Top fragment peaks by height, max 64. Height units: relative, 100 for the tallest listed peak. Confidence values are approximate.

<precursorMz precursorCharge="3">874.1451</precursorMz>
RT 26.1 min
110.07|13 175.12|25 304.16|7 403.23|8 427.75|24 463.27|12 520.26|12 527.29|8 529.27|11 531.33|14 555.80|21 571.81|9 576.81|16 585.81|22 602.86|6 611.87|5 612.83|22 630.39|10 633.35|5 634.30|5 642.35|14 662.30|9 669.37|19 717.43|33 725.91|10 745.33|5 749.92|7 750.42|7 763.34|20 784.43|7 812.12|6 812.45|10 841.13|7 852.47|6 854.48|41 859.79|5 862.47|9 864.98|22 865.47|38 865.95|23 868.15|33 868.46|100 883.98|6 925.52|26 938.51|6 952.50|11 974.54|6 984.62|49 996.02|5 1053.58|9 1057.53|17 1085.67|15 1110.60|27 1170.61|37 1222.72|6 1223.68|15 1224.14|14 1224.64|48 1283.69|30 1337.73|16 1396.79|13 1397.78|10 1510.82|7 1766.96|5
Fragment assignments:
  110.07 imm(H)
  175.12 y1
  304.16 y2
  403.23 y3
  427.75 y7²⁺
  463.27 y8²⁺
  520.26 b11-H2O²⁺
  529.27 b11²⁺
  531.33 y4
  555.80 y10²⁺
  576.81 b12-H2O²⁺
  585.81 b12²⁺
  612.83 y11²⁺
  630.39 y5
  633.35 b13-H2O²⁺
  642.35 b13²⁺
  669.37 y12²⁺
  717.43 y6
  725.91 y13²⁺
  784.43 b16²⁺
  812.12 y23³⁺
  812.45 y23³⁺ iso1
  841.13 y24³⁺
  854.48 y7
  868.15 precursor-H2O³⁺
  868.46 precursor-NH3³⁺
  883.98 b18²⁺
  925.52 y8
  938.51 y17-NH3²⁺
  952.50 b19²⁺
  996.02 b20²⁺
  1053.58 y9
  1057.53 b11
  1110.60 y10
  1170.61 b12
  1224.64 y11
  1283.69 b13
  1337.73 y12
  1396.79 b14
  1510.82 b15
Call: VSGPSGSRDLTIIINGQAHSVKVER - firm
Modified residues: none
Monoisotopic mass: 2619.4093 Da
Error: +1.6 ppm
Cleavages seen: 16 of 24
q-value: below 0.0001
Source protein: Methylmalonyl-CoA carboxytransferase (Amuc_2034, B2UP73)
Position in protein: 481-505
Neutral mass: 2619.413 Da

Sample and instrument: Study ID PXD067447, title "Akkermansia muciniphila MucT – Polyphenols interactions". Organism of origin: Akkermansia muciniphila ATCC BAA-835. Recorded for this sample: strain: MucT (ATCC BAA-835); material: cells; medium: basal medium; treatment: vehicle control; time: 12 h. The peptides result from digestion with trypsin. The fragmentation method was HCD, and the measurements were made on Orbitrap Exploris 480.